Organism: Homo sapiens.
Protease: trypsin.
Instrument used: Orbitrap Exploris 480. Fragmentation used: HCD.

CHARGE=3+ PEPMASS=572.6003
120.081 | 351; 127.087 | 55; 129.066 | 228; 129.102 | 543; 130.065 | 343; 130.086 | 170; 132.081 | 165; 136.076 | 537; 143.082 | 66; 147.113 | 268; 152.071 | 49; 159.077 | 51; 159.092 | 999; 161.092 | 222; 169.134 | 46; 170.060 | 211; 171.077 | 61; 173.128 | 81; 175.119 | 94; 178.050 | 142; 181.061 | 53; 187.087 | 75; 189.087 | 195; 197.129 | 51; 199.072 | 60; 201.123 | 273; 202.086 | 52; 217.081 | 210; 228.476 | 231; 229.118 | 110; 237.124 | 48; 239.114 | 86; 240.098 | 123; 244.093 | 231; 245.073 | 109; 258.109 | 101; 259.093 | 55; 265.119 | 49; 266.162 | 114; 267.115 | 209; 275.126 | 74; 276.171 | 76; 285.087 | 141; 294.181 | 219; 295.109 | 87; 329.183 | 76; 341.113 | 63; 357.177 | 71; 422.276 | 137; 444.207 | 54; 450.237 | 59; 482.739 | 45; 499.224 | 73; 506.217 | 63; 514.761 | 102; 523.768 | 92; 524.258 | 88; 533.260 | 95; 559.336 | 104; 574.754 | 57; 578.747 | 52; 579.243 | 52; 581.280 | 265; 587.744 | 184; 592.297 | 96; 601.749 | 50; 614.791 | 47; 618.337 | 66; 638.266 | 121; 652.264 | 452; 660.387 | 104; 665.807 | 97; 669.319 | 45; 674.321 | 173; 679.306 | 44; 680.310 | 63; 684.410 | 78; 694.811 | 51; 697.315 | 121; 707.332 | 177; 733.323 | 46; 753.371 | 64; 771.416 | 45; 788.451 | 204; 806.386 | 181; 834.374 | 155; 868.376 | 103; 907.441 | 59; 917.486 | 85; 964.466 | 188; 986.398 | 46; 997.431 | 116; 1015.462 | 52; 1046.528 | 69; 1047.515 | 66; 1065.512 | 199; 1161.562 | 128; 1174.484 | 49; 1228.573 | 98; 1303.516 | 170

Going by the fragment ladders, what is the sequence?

The precursor's neutral mass is 1714.779 Da, given m/z 572.6003 and charge 3+.

y ladder, read from the C-terminal end, beginning with water plus a proton (19.018):
y1 147.113: +128.095 = K
y 592.297: +445.184 = residues left unassigned
y 707.332: +115.035 = D
y 806.386: +99.054 = V
y 907.441: +101.055 = T
y 964.466: +57.025 = G
y 1065.512: +101.046 = T
y 1228.573: +163.061 = Y
The last y ion falls 487.21 short of MH+, which corresponds to residues left unassigned

Beginning at a proton (1.007), read the b ions from the N-terminus:
b 129.066: +128.059 = a mass that would fit Q, or A + G
b 244.093: +115.027 = D
b 357.177: +113.084 = L/I

The complement of y 1228.573 lies 131.04 from b 357.177: M

Together the steps give [gap 128.059]DLMYTGTVD[gap 445.184]K, with each open stretch written as its mass. Any L could be I.

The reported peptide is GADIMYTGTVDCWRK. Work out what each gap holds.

GA weighs 128.059, for the gap of 128.059.
CWR weighs 445.190, for the gap of 445.184.
Whole peptide: calculated 1714.781 Da, measured 1714.779.

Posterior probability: 99%
Fragment annotation: b2 (129.066); y1-H2O (129.102); y1-NH3 (130.086); imm Y (136.076); y1 (147.113); imm W (159.092); b3 (244.093); a4 (329.183); b4 (357.177); y8(2+) (482.739); y9-H2O(2+) (524.258); y9(2+) (533.260); y4 (592.297); y10(2+) (614.791); y11(2+) (680.310); y5 (707.332); y6 (806.386); y7 (907.441); y8 (964.466); y9-H2O (1047.515); y9 (1065.512); y10 (1228.573)